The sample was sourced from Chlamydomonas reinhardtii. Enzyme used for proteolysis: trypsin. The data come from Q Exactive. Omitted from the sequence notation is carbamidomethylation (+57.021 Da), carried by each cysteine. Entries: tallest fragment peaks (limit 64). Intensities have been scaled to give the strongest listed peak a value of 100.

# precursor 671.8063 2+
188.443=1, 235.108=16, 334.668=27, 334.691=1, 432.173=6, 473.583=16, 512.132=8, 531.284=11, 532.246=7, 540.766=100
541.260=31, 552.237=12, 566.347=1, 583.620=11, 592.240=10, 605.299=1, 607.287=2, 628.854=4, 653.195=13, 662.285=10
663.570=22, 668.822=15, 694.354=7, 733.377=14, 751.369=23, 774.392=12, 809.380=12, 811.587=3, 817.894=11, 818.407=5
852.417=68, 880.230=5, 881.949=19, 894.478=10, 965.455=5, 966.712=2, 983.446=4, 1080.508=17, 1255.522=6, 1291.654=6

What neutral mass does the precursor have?
The expression (m/z − 1.00728) × 2 evaluates to 1341.598 Da.

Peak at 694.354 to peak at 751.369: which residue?
The spacing comes out at 57.015. That corresponds to glycine (G), residue mass 57.021.

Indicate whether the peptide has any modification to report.
No reportable modification.

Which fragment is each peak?
* 531.28 = y4
* 694.35 = y5 +Y
* 751.37 = y6 +G
* 852.42 = y7 +T
* 983.45 = y8 +M
* 1080.51 = y9 +P
* 592.24 = b5
* 965.46 = y8-H2O
* 532.25 = y9-NH3++
* 235.11 = a2

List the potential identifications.
DFPMTGYQEVR
Confidence: 0.99

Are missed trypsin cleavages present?
None were missed.